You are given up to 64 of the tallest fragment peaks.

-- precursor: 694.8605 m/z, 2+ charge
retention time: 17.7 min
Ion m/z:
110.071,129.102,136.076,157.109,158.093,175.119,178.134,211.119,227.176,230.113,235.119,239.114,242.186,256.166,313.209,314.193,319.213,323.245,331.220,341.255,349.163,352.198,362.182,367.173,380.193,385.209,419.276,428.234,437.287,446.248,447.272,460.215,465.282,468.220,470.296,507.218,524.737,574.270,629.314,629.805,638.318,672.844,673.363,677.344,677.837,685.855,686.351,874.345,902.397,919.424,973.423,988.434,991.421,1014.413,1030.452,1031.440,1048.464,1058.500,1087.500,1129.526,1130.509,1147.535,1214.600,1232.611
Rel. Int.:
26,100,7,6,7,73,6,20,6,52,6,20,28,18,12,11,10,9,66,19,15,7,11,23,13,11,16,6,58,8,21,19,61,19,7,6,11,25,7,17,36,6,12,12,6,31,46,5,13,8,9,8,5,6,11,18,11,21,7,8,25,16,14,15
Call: IKVENTEEN(+0.98)RR
Est. probability: 0.99
PTMs: deamidation on N9
Monoisotopic mass: 1387.7056 Da
Mass error: +0.6 ppm
Stretches of unproven order: N5-E8
Matched peaks: y1-H2O (157.109), y1-NH3 (158.093), y1 (175.119), b2 (242.186), y2-H2O (313.209), y2-NH3 (314.193), b3-H2O (323.245), y2 (331.220), b3 (341.255), y3-H2O (428.234), y3 (446.248), y7++ (460.215), b4 (470.296), y8++ (524.737), y9++ (574.270), y10-H2O++ (629.314), y10-NH3++ (629.805), y10++ (638.318), precursor-H2O++ (685.855), precursor-NH3++ (686.351), y7-NH3 (902.397), y7 (919.424), y8-H2O (1030.452), y8-NH3 (1031.440), y8 (1048.464), b9 (1058.500), y9-H2O (1129.526), y9-NH3 (1130.509), y9 (1147.535), b10 (1214.600)

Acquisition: The sample under study is from Homo sapiens. Conditions of this sample: clinical group: histologically normal; time: adult; material: kidney; extract: SDS-PAGE gel protein fractionation; method: gel fractionation, LTQ Orbitrap Elite; fraction: 23. Proteolytic enzyme: trypsin. MS/MS fragmentation: HCD.